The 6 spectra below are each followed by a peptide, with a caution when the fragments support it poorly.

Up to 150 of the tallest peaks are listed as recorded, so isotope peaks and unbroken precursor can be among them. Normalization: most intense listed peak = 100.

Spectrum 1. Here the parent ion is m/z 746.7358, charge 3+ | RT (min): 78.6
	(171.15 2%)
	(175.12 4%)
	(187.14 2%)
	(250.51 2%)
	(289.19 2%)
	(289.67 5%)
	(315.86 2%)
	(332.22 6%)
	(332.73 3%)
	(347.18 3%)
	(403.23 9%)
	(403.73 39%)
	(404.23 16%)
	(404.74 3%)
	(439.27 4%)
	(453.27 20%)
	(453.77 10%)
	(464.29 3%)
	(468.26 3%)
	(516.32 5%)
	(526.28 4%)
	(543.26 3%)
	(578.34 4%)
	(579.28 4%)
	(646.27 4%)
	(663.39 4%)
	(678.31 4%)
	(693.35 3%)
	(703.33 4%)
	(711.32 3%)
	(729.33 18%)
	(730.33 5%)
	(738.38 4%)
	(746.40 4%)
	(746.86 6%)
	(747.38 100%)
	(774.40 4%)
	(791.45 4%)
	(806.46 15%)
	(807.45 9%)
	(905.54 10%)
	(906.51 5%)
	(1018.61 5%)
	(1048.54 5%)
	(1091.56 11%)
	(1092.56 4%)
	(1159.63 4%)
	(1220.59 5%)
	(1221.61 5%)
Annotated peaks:
y(3) 289.19
y(4) 403.23
y(5) 516.32
y(6) 663.39
y(7) 791.45
y(10) 1091.56
y(11) 1220.59
b(7) 806.46
b(7)++ 403.73
b(8) 905.54
b(8)++ 453.27
b(9) 1018.61
b(7)++ isotope 404.23
b(7)++ 2nd isotope 404.74
b(8)++ isotope 453.77
b(7) isotope 807.45
Suggested sequence: LGE(me)HNIKVLEGNEQFINAAK (confidence 30%); or LGEHNIK(me)VLEGNEQFINAAK (confidence 5%)

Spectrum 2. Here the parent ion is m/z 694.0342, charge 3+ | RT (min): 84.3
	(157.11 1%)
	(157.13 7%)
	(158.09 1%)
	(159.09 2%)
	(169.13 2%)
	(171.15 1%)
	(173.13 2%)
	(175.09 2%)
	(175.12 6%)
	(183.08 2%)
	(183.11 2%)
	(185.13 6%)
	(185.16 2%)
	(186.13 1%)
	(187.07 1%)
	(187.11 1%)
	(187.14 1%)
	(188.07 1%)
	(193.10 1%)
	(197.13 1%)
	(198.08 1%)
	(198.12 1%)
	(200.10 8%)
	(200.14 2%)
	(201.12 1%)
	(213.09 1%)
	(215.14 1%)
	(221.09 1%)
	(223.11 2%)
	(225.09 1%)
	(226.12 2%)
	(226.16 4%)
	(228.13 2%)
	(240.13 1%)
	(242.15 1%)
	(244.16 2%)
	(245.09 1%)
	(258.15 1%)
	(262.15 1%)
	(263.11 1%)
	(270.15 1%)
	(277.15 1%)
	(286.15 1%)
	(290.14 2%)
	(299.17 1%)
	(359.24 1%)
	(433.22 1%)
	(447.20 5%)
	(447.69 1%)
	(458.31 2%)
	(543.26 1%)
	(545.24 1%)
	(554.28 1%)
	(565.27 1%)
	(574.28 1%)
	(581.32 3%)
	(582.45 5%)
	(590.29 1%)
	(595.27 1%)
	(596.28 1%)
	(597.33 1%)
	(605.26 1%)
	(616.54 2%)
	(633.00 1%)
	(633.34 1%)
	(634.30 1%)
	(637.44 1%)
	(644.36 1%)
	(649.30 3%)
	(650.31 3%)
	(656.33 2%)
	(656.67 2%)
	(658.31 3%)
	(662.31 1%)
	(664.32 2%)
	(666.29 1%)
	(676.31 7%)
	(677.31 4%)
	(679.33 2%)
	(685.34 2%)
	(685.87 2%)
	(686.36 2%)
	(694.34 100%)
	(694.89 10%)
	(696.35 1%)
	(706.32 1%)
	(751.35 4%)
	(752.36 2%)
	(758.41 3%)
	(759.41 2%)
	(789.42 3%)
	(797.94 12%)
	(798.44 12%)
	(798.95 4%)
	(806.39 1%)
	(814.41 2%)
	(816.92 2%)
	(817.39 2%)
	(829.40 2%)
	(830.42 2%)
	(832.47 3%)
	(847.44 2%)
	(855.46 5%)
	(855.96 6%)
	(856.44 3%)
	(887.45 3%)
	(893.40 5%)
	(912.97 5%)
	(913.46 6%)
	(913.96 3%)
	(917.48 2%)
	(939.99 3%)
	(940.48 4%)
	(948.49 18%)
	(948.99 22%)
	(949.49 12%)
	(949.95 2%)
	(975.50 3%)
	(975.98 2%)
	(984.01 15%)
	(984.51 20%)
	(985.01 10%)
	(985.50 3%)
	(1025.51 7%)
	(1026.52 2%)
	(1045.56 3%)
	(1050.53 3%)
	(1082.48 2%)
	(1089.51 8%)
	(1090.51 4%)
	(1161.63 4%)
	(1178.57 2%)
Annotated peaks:
y(1) 175.12
y(3) 359.24
y(4) 458.31
y(5) 644.36
y(6) 758.41
y(7) 887.45
y(8) 1050.53
y(12)++ 797.94
y(13)++ 855.46
y(14)++ 912.97
y(15)++ 948.49
y(16)++ 984.01
b(2) 185.13
b(10)++ 597.33
y(1)-H2O 157.11
y(1)-NH3 158.09
y(12)-NH3++ 789.42
y(15)-NH3++ 939.99
y(16)-NH3++ 975.50
a(2) 157.13
b(2) isotope 186.13
y(6) isotope 759.41
y(12)++ isotope 798.44
y(12)++ 2nd isotope 798.95
y(13)++ isotope 855.96
y(14)++ isotope 913.46
y(14)++ 2nd isotope 913.96
y(15)++ isotope 948.99
y(15)++ 2nd isotope 949.49
y(16)++ isotope 984.51
y(16)++ 2nd isotope 985.01
Suggested sequence: LAADDFRLKYENE(cam)VALR (confidence 85%)
Modifications: carbamidomethylation on E13
Elemental formula: C92H146N26O29
Intensity explained: 39%
Residues the ladder does not order: F6-K9, A15-L16

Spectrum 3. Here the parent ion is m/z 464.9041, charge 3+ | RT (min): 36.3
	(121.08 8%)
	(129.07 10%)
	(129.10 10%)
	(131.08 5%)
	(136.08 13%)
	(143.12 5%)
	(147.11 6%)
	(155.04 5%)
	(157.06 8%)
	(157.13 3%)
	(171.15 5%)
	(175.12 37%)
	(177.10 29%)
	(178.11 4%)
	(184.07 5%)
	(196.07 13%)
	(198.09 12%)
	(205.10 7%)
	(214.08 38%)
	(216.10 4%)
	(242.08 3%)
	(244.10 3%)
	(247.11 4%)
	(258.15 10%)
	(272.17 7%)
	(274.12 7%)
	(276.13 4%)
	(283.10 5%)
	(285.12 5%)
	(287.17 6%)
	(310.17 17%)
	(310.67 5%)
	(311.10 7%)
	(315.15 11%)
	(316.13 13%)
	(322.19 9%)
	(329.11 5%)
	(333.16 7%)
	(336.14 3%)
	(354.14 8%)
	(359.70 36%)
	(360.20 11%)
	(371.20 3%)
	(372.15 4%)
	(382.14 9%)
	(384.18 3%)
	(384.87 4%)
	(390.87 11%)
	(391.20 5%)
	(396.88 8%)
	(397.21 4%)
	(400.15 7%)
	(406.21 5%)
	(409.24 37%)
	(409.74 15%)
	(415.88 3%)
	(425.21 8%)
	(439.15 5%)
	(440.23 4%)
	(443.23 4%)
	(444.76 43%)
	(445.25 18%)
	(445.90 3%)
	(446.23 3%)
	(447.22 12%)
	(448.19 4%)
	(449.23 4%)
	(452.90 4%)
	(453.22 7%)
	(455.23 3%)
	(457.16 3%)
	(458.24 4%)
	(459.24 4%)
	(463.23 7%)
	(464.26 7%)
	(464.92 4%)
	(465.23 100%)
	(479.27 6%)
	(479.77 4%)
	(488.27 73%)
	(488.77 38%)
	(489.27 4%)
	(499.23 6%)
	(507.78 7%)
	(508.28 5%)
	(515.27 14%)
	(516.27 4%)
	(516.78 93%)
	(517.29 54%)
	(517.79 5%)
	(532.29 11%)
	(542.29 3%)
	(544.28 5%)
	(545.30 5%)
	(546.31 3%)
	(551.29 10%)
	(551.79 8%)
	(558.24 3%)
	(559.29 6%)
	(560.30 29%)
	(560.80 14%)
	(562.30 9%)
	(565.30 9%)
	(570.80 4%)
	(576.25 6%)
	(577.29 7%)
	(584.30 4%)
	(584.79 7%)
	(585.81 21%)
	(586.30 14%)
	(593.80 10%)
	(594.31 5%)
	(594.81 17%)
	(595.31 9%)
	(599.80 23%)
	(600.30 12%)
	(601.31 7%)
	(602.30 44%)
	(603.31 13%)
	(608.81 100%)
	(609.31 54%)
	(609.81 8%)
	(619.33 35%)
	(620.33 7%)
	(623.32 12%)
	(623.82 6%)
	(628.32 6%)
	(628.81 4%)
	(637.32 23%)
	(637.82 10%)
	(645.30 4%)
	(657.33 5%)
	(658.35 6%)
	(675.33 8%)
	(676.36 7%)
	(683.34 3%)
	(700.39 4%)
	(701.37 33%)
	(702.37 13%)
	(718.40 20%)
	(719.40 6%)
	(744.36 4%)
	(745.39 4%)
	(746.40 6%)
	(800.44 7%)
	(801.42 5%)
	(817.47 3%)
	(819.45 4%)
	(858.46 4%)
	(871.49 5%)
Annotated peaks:
y(1) 175.12
y(6) 619.33
y(6)++ 310.17
y(7) 718.40
y(7)++ 359.70
y(8) 817.47
y(8)++ 409.24
y(9)++ 444.76
y(10)++ 488.27
y(11)++ 516.78
y(12)++ 560.30
y(13)++ 594.81
y(13)+++ 396.88
b(2) 205.10
b(3) 274.12
b(7) 576.25
y(5)-NH3 515.27
y(6)-H2O 601.31
y(6)-NH3 602.30
y(7)-H2O 700.39
y(7)-NH3 701.37
y(8)-NH3 800.44
y(10)-H2O++ 479.27
y(11)-H2O++ 507.78
y(12)-H2O++ 551.29
y(13)-H2O++ 585.81
a(2) 177.10
parent-NH3+++ 459.24
int. S(-h2o)S-CO 129.07
int. S(-h2o)S 157.06
int. S(-h2o)SG-H2O 196.07
int. GSA-H2O 198.09
int. S(-h2o)SG 214.08
int. GSA 216.10
int. SAV 258.15
a(2) isotope 178.11
y(6)++ isotope 310.67
y(7)++ isotope 360.20
y(13)+++ isotope 397.21
y(8)++ isotope 409.74
y(10)++ isotope 488.77
y(11)-H2O++ isotope 508.28
y(11)++ isotope 517.29
y(11)++ 2nd isotope 517.79
y(12)-H2O++ isotope 551.79
y(12)++ isotope 560.80
y(13)-H2O++ isotope 586.30
y(13)++ isotope 595.31
y(6)-NH3 isotope 603.31
y(6) isotope 620.33
y(7)-NH3 isotope 702.37
y(7) isotope 719.40
Suggested sequence: GFS(-h2o)SGSAVVSGGSRR (confidence 65%); or GFSS(-h2o)GSAVVSGGSRR (confidence 25%)

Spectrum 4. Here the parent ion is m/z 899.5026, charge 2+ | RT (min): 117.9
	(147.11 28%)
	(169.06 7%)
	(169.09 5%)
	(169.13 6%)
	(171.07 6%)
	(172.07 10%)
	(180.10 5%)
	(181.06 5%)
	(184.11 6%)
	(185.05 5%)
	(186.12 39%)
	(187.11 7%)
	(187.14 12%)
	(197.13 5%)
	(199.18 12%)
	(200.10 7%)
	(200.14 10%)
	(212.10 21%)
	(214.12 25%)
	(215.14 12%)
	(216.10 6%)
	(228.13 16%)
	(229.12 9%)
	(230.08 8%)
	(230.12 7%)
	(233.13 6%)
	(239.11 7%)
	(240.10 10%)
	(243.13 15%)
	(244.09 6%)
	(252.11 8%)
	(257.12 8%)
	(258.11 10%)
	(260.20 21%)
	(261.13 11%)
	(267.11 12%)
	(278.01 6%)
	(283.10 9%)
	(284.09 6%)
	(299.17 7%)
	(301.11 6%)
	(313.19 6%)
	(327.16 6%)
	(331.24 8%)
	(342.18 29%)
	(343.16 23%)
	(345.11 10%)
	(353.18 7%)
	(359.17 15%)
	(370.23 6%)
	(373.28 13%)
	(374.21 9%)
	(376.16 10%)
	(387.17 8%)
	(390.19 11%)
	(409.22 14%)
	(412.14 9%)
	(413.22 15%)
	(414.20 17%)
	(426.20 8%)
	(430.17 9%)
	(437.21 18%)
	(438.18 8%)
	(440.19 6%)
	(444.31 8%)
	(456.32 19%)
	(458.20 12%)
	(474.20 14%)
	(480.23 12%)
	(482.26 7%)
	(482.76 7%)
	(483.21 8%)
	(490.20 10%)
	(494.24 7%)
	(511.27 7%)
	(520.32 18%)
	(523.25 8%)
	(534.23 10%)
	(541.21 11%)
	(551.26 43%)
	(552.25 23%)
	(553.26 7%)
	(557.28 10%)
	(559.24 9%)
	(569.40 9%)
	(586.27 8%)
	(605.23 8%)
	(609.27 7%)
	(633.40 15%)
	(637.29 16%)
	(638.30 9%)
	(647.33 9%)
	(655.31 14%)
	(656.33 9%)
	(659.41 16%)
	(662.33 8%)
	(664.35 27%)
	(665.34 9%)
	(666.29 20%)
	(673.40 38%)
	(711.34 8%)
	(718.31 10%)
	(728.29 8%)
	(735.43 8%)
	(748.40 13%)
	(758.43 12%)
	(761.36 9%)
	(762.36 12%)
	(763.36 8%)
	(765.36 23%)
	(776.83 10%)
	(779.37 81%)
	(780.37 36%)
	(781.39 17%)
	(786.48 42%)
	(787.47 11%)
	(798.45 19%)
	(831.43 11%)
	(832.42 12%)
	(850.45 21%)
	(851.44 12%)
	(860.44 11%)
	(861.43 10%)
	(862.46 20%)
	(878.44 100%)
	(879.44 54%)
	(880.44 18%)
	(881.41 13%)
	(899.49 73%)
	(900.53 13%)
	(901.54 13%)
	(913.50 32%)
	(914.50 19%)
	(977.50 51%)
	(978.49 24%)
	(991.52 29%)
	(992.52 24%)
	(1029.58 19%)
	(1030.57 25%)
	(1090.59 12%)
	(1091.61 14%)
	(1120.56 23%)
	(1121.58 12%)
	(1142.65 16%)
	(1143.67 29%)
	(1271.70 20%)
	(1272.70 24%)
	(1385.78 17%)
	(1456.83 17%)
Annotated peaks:
y(1) 147.11
y(2) 260.20
y(4) 444.31
y(6) 659.41
y(8) 901.54
y(9) 1030.57
y(10) 1143.67
y(11) 1272.70
y(12) 1385.78
y(13) 1456.83
b(2) 214.12
b(3) 342.18
b(4) 413.22
a(2) 186.12
Suggested sequence: NVQALEIELQ(deam)SQLALK (confidence 95%)
Modifications: deamidation on Q10
Elemental formula: C79H136N20O27
Intensity explained: 13%
Residues the ladder does not order: N1-V2, L9-Q10, S11-Q12, L13-A14

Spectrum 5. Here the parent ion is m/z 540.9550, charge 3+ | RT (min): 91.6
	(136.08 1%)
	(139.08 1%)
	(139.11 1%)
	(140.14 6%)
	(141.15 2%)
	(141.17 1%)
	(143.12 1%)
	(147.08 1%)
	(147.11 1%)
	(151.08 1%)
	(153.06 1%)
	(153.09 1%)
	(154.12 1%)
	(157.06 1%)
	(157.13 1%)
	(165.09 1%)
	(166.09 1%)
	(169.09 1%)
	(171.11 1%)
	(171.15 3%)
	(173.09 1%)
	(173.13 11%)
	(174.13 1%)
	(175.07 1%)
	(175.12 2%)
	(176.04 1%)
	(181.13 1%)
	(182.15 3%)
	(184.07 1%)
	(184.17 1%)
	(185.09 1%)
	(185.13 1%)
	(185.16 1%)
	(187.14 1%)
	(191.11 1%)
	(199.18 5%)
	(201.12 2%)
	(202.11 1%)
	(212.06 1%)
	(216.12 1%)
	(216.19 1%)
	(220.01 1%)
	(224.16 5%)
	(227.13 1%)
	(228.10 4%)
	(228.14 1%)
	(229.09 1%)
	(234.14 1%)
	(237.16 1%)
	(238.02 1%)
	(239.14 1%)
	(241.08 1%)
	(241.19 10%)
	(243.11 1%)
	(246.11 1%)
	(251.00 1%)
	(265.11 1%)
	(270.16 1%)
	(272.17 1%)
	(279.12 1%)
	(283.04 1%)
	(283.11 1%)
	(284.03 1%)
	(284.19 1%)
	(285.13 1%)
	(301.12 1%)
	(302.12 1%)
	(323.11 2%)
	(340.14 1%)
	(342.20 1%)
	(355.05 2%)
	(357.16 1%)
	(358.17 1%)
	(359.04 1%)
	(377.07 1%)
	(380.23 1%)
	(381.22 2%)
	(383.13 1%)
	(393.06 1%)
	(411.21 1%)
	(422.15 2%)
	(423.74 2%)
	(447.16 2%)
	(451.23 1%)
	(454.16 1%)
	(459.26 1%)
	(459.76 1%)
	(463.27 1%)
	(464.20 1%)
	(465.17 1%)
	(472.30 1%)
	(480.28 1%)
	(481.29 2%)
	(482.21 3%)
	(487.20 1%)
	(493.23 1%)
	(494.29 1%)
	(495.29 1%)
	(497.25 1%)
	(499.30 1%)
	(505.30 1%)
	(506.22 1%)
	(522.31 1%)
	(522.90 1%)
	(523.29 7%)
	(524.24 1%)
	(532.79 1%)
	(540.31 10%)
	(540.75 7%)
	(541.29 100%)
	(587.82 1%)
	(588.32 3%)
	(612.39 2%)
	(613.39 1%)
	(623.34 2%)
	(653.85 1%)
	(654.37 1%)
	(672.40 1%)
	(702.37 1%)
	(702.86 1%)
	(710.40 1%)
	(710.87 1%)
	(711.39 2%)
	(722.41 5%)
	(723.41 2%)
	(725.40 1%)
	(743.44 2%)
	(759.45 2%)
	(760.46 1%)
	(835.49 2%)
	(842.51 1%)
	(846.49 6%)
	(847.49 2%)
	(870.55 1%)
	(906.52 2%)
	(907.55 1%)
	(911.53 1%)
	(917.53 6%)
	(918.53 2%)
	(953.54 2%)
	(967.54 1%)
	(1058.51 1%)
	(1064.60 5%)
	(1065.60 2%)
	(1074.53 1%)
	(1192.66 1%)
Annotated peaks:
y(1) 175.12
y(4) 499.30
y(5) 612.39
y(6) 759.45
y(6)++ 380.23
y(7) 846.49
y(7)++ 423.74
y(8) 917.53
y(8)++ 459.26
y(9) 1064.60
y(9)++ 532.79
y(10) 1192.66
y(11)++ 653.85
y(12)++ 710.87
b(2) 201.12
y(4)-H2O 481.29
y(10)-H2O++ 587.82
y(10)-NH3++ 588.32
y(12)-NH3++ 702.37
a(2) 173.13
a(2) isotope 174.13
y(8)++ isotope 459.76
y(5) isotope 613.39
y(6) isotope 760.46
y(7) isotope 847.49
y(8) isotope 918.53
y(9) isotope 1065.60
Suggested sequence: SLNNQFASFID(-h2o)KVR (confidence 90%)
Modifications: dehydration on D11
Elemental formula: C73H113N21O21
Intensity explained: 19%
Residues the ladder does not order: S1-L2, D11-V13

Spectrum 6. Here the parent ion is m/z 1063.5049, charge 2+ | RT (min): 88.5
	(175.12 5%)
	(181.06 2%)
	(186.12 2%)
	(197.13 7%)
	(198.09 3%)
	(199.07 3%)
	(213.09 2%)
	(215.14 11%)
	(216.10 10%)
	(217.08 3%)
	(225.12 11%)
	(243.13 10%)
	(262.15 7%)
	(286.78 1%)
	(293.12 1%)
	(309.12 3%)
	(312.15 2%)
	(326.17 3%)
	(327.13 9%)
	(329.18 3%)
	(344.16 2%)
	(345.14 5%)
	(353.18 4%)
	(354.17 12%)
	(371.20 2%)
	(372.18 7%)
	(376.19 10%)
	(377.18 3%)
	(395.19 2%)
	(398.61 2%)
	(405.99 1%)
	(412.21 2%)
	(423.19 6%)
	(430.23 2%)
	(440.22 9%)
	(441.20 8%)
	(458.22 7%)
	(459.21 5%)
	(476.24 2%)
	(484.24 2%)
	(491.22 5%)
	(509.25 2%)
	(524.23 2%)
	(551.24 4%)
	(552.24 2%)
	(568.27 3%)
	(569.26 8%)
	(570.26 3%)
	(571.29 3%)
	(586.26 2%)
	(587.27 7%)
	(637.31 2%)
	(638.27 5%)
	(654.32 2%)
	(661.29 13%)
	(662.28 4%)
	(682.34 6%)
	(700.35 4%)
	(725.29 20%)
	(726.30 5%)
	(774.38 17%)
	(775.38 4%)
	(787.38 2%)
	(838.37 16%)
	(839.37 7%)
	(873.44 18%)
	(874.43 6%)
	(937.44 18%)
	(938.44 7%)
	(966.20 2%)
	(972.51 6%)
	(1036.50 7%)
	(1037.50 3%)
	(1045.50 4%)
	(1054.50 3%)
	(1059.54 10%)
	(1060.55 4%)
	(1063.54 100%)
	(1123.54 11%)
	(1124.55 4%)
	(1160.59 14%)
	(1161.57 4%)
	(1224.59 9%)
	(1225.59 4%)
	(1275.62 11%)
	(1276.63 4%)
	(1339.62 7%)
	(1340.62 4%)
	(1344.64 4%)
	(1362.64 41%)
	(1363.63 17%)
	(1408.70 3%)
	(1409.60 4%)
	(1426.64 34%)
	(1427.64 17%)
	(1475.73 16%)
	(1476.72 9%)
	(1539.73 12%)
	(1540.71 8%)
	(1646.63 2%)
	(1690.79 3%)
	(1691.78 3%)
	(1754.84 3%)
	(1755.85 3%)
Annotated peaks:
y(1) 175.12
y(2) 262.15
y(3) 376.19
y(4) 491.22
y(6) 725.29
y(7) 838.37
y(8) 937.44
y(9) 1036.50
y(10) 1123.54
y(11) 1224.59
y(12) 1339.62
y(13) 1426.64
y(14) 1539.73
b(2) 243.13
b(3) 371.20
b(4) 458.22
b(5) 587.27
b(6) 700.35
b(7) 787.38
y(6)-CH4SO 661.29
y(7)-CH4SO 774.38
y(8)-CH4SO 873.44
y(9)-CH4SO 972.51
y(10)-CH4SO 1059.54
y(11)-CH4SO 1160.59
y(12)-CH4SO 1275.62
y(13)-CH4SO 1362.64
y(13)-NH3 1409.60
y(14)-CH4SO 1475.73
b(2)-H2O 225.12
b(3)-H2O 353.18
b(3)-NH3 354.17
b(4)-H2O 440.22
b(4)-NH3 441.20
b(5)-H2O 569.26
b(6)-H2O 682.34
a(2) 215.14
a(4) 430.23
parent-H2O++ 1054.50
int. QS-H2O 198.09
int. SQ(deam)-H2O 199.07
int. QS 216.10
int. SQ(deam) 217.08
int. QSQ(deam)-H2O 327.13
int. LQS 329.18
int. QSQ(deam) 345.14
b(5)-H2O isotope 570.26
y(6) isotope 726.30
y(7)-CH4SO isotope 775.38
y(7) isotope 839.37
y(8) isotope 938.44
y(9) isotope 1037.50
y(10)-CH4SO isotope 1060.55
y(10) isotope 1124.55
y(11) isotope 1225.59
y(12)-CH4SO isotope 1276.63
y(12) isotope 1340.62
y(13) isotope 1427.64
Suggested sequence: ELQSQ(deam)ISDTSVVLSM(ox)DNSR (confidence 60%); or ELQ(deam)SQISDTSVVLSM(ox)DNSR (confidence 40%)

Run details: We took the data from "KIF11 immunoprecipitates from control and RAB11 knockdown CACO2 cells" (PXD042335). Taxon: Homo sapiens. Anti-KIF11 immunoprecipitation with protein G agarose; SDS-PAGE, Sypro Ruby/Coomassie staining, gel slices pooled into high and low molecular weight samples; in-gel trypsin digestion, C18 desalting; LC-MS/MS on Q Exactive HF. Sample conditions: strain: Caco2; material: cell lysate immunoprecipitate. Cleaved with trypsin. Instrument and fragmentation method: Q Exactive HF, HCD.